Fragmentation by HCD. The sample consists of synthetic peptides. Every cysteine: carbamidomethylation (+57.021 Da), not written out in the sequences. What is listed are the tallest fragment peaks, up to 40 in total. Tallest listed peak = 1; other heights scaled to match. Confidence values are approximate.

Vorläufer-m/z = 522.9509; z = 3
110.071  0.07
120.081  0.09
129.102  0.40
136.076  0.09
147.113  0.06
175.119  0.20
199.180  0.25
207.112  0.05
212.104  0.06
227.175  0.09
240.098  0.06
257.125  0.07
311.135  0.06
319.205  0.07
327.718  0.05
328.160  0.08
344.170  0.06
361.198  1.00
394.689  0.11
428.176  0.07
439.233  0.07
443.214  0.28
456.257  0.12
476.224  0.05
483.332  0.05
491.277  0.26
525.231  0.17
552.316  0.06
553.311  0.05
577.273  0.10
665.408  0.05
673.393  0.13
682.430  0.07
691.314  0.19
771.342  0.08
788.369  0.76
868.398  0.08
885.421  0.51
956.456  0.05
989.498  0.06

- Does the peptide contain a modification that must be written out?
  No.

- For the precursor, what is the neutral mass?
  M = (m/z − 1.00728) × 3 = 1565.831 Da.

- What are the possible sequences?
  1. ILKQQAPPNTDWR	0.99

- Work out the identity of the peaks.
  175.119 is y1 | 361.198 is y2 | 476.224 is y3 | 577.273 is y4 | 691.314 is y5 | 788.369 is y6 | 394.689 is y6^2+ | 885.421 is y7 | 443.214 is y7^2+ | 956.456 is y8 | 227.175 is b2 | 483.332 is b4 | 682.430 is b6 | 344.170 is y2-NH3 | 771.342 is y6-NH3 | 868.398 is y7-NH3 | 199.180 is a2 | 212.104 is PN internal | 257.125 is QQ internal | 328.160 is QQA internal | 428.176 is PNTD internal | 456.257 is KQQA internal | 525.231 is PPNTD internal

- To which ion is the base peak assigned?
  The annotation at m/z 361.198 is y2, which stands for the last 2 residues (WR), charge 1+.

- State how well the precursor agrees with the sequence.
  The theoretical value, m/z 522.9511, yields a relative error of -0.4 ppm.